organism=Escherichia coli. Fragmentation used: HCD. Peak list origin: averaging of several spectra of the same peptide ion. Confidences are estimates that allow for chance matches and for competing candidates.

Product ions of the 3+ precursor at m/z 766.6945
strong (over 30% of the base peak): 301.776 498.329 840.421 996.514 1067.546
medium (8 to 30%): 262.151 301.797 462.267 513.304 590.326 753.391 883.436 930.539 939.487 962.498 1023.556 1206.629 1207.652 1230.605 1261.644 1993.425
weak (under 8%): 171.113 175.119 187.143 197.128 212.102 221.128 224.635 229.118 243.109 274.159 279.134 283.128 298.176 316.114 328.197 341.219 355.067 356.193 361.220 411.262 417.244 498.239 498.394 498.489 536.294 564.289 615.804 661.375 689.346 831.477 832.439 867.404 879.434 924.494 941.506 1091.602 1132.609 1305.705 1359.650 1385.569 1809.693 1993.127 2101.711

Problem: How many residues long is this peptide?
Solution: It contains 20 residues.

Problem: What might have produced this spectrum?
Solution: PVTLY[Phospho]DVAEYAGVSYQTVSR
Estimated confidence: strong

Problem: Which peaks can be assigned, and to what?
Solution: [(171.113, "int. VA"), (175.119, "y1"), (197.128, "b2"), (262.151, "y2"), (298.176, "b3"), (361.220, "y3"), (411.262, "b4"), (462.267, "y4"), (590.326, "y5"), (615.804, "y11++"), (753.391, "y6"), (840.421, "y7"), (939.487, "y8"), (996.514, "y9"), (1067.546, "y10"), (1230.605, "y11"), (1359.650, "y12")]

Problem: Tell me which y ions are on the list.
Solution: y1, y2, y3, y4, y5, y6, y7, y8, y9, y10, y11 and y12.

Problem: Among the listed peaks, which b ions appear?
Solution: b2, b3 and b4.

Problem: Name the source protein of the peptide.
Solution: Lactose operon repressor (lacI, P03023), residues 3 to 22.